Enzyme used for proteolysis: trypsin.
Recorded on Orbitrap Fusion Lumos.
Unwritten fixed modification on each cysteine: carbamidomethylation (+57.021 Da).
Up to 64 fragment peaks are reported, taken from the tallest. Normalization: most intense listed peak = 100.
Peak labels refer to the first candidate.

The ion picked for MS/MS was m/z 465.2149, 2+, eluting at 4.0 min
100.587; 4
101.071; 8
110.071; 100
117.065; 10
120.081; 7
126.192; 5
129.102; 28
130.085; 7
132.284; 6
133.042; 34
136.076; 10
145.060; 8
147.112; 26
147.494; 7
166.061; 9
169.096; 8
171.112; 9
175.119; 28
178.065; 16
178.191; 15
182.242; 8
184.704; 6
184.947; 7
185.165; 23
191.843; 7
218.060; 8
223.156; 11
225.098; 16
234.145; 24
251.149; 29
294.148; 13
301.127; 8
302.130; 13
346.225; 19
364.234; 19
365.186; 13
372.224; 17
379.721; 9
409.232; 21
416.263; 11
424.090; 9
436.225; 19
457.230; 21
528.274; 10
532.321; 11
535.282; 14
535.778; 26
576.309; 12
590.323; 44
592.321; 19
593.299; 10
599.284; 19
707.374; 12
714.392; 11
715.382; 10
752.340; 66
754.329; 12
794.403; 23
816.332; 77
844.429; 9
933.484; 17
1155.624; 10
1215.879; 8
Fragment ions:
816.332 y7
752.340 y7-CH4SO
133.042 Imm-C(cam)
129.102 y1-H2O
147.112 y1
599.284 y5
436.225 y4
372.224 y4-CH4SO
365.186 y3
294.148 y2
136.076 Imm-Y
171.112 b2
130.085 y1-NH3
Putative IDs:
#1 IGCYAAM[Oxidation]K | 0.99
Modified residues: oxidation on M7
Molecular formula: C39H64N10O12S2
Monoisotopic mass: 928.4147 Da
Backbone bonds with an ion: 7 of 7
Precursor neutral mass: 928.415 Da